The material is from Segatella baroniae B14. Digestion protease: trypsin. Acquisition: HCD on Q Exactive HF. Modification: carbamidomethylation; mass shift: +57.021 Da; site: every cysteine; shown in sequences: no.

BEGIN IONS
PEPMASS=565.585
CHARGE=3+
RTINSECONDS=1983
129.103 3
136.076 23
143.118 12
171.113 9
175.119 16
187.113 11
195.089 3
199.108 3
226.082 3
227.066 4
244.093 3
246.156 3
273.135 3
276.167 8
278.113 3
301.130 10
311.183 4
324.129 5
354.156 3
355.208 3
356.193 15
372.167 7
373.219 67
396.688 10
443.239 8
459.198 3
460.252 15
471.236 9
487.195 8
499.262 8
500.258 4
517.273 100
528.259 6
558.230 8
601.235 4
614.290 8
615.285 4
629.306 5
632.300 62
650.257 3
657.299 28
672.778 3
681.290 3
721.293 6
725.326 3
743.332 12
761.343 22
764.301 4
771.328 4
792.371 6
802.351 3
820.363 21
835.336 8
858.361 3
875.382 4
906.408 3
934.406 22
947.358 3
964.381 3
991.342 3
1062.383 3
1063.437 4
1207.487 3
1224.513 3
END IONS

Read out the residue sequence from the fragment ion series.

The precursor sits at m/z 565.585 with charge 3+, so the neutral mass is 1693.733 Da.

y ions in order from the C-terminus, measured from water plus a proton (19.018):
y1 175.119: +156.101 = R
y2 276.167: +101.048 = T
y3 373.219: +97.052 = P
y4 460.252: +87.033 = S
y5 517.273: +57.021 = G
y6 632.300: +115.027 = D
y7 761.343: +129.043 = E
y8 875.382: +114.039 = N
y? 1224.513: +349.131 = a gap that could be W + Y
Going from the last y ion to the whole peptide (MH+): 470.23 = an unassigned stretch

In the b series, reading runs from the N-terminus and begins at a proton (1.007):
b2 171.113: +170.106 = a gap that could be A + V, or G + L/I
b4 471.236: +300.123 = a gap that could be H + Y, or N + W
b5 528.259: +57.023 = G
b6 657.299: +129.040 = E
b7 820.363: +163.064 = Y
b8 934.406: +114.043 = N

Combined: {170.106}{300.123}GEYNEDGSPTR. These steps give only the mass of each gap.

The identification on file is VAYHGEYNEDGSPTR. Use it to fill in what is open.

VA weighs 170.106, for the gap of 170.106.
YH weighs 300.122, for the gap of 300.123.
The whole peptide comes to 1693.733 Da, against 1693.733 measured.

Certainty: confident, 99%
Interpreted peaks: {"175.119": "y1", "276.167": "y2", "373.219": "y3", "187.113": "y3^2+", "460.252": "y4", "517.273": "y5", "632.300": "y6", "761.343": "y7", "875.382": "y8", "1224.513": "y11", "681.290": "y12^2+", "171.113": "b2", "471.236": "b4", "528.259": "b5", "657.299": "b6", "820.363": "b7", "934.406": "b8", "355.208": "y3-H2O", "356.193": "y3-NH3", "499.262": "y5-H2O", "614.290": "y6-H2O", "743.332": "y7-H2O", "372.167": "y7-H2O^2+", "858.361": "y8-NH3", "1207.487": "y11-NH3", "672.778": "y12-NH3^2+", "802.351": "b7-H2O", "143.118": "a2", "443.239": "a4", "500.258": "a5", "629.306": "a6", "792.371": "a7", "906.408": "a8", "195.089": "int HG", "199.108": "int PT", "226.082": "int NE-H2O", "244.093": "int NE", "273.135": "int YH-CO", "278.113": "int YN", "301.130": "int YH", "324.129": "int HGE", "487.195": "int YHGE", "136.076": "imm Y"}